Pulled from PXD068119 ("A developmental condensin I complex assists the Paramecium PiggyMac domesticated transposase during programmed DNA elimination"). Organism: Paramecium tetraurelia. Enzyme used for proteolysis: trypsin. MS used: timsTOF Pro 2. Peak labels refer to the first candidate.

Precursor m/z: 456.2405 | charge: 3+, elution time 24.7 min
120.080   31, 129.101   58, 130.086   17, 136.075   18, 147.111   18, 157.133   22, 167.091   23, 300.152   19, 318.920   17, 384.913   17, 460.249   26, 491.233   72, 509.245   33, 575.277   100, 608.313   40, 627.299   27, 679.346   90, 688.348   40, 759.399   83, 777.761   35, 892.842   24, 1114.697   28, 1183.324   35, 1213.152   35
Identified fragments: 147.11: y1, 460.25: y5, 575.28: y6, 759.40: y8, 509.25: b5, 608.31: b6, 679.35: b7, 129.10: y1-H2O, 130.09: y1-NH3, 491.23: b5-H2O, 167.09: a1, 300.15: internal ALD
Proposed sequence: H(cam)GAVSVALDANGAK
Chance of being right: 0.25
Also possible: (cam)-HGAVSVALDANGAK, 0.10
Too few site-determining ions to place the modification firmly.